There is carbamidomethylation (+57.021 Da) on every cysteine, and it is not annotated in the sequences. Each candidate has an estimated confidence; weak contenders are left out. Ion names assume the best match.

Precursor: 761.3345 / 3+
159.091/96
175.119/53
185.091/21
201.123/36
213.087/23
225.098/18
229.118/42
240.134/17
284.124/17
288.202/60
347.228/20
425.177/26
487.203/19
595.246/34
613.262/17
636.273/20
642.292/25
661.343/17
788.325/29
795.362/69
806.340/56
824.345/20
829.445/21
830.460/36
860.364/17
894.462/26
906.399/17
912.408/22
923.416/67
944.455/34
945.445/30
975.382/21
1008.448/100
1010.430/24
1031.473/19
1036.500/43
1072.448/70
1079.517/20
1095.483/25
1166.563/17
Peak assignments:
- y5+, 642.292
- y7+ +AM(ox), 860.364
- y8+ +D, 975.382
- y9+ +P, 1072.448
- b6+, 636.273
- b8+ +ST, 824.345
- b9+ +W, 1010.430
- y9-CH4SO+, 1008.448
- b8-H2O+, 806.340
- int PDA, 284.124
- int HSAE, 425.177
- Imm-W, 159.091
Interpretation: NPHSAESTWLSPDAM(ox)ANM(ox)YK
Estimated confidence: highly likely
Theoretical neutral mass: 2280.9780 Da
Error: +1.6 ppm
Measured neutral mass: 2280.982 Da
Order taken from the database: N1-E6, S7-T8, L10-S11, A14-M15, A16-K20

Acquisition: Organism of origin: Schistosoma mansoni. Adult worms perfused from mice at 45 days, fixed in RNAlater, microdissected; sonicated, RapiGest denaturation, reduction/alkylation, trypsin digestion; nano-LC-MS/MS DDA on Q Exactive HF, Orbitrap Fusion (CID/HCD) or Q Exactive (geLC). The sample: material: male posterior third (back end); time: adult, 45 days after mouse infection; sex: male. Protease for the digest: trypsin.